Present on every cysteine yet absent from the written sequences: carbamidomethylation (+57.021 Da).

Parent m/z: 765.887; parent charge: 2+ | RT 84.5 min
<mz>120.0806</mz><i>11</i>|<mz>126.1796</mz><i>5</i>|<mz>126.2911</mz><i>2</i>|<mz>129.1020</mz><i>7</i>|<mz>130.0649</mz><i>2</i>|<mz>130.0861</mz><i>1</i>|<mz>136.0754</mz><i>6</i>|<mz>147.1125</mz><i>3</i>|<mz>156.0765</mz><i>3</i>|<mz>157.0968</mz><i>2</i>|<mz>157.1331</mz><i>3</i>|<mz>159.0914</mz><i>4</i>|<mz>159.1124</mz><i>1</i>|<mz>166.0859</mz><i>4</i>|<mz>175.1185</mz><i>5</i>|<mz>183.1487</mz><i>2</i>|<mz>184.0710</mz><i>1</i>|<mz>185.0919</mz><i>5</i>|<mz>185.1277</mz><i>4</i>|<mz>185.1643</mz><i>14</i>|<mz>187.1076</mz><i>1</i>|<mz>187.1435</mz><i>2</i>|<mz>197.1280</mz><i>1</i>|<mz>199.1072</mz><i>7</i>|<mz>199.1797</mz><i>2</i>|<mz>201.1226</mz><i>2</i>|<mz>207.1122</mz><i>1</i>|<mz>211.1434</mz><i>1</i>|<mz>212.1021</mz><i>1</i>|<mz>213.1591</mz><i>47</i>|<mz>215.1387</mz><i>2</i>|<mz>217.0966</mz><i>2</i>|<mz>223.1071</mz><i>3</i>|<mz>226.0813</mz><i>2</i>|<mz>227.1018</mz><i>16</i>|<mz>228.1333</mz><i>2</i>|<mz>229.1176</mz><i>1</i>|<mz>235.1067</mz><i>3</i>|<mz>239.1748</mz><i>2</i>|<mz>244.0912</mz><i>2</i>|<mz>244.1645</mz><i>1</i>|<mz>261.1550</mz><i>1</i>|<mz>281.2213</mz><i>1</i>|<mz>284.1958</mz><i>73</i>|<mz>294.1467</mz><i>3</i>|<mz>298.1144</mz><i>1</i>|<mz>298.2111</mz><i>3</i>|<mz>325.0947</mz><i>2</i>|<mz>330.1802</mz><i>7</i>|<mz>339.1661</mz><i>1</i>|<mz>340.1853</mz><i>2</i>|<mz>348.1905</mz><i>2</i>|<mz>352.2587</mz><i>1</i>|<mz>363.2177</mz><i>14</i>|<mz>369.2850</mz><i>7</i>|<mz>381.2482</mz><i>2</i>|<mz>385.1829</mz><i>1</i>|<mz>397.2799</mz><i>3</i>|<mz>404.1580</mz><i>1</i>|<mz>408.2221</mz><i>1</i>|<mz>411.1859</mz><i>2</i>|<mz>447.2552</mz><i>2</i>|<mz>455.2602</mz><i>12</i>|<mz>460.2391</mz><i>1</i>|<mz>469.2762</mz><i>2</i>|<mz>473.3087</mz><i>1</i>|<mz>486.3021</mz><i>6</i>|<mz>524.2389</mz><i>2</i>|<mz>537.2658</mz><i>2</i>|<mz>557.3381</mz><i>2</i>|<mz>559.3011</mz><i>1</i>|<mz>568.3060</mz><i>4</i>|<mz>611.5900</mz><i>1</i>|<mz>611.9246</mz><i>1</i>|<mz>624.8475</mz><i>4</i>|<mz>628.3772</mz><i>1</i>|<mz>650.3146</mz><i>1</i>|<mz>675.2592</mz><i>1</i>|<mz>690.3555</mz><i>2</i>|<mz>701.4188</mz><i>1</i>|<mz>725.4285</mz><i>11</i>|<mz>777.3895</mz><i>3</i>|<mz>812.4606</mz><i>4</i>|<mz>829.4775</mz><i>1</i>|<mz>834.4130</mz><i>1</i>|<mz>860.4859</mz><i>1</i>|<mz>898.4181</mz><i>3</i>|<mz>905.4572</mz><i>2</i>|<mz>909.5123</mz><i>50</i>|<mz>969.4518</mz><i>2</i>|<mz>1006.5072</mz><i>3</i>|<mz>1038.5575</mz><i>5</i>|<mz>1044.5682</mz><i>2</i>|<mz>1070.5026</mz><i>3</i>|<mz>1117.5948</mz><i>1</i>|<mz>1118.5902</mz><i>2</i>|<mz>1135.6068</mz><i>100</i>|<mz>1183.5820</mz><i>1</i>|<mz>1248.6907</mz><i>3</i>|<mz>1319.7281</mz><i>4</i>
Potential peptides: {"FSLLTASSSITEM[Oxidation]K": "fairly confident"}
Molecular formula: C66H111N15O24S | Monoisotopic mass: 1529.7647 Da | Bonds covered: 8 of 13 | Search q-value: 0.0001 | Source protein: Brefeldin A-inhibited guanine nucleotide-exchange protein 2 (ARFGEF2, Q9Y6D5) | Residues: 951-964 | Taxon: Homo sapiens
Fragment ions:
120.0806: imm F
129.1020: y1-H2O
130.0861: y1-NH3
147.1125: y1
207.1122: a2
217.0966: b2-H2O
235.1067: b2
294.1467: y2
330.1802: b3-H2O
348.1905: b3
460.2391: y4-CH4SO
524.2389: y4
834.4130: y8-CH4SO
898.4181: y8
905.4572: y9-CH4SO
969.4518: y9
1006.5072: y10-CH4SO
1070.5026: y10
1183.5820: y11
Probably co-isolated: VLALPEPSPAAPTLR, charge 2, m/z 766.44; its peaks: y1 175.1185, b2 213.1591, b3 284.1958, b4 397.2799, y4 486.3021, y5 557.3381, y6 628.3772, y7 725.4285, y8 812.4606, y9 909.5123, y10 1038.5575, y11 1135.6068, y12 1248.6907, y13 1319.7281

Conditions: Organism(s): Homo sapiens. Kinome profiling of an immortalized human Schwann cell line (02.3 2lambda) comparing a control line with three NF2 knockout clones generated by CRISPR-Cas9, to find kinases altered by NF2 loss in schwannoma models. Kinases were enriched by multiplexed inhibitor beads and measured by LC-MS/MS. The sample: strain: hTERT ipn02.3 2lambda Schwann cell line; material: cultured Schwann cells; genotype: NF2 knockout; clone: NF2 knockout clone 3; medium: DMEM with 10% fetal bovine serum; extract: multiplexed kinase inhibitor bead (MIB) enrichment. Cleavage enzyme: trypsin. Spectra were acquired by HCD fragmentation; the instrument was Q Exactive HF.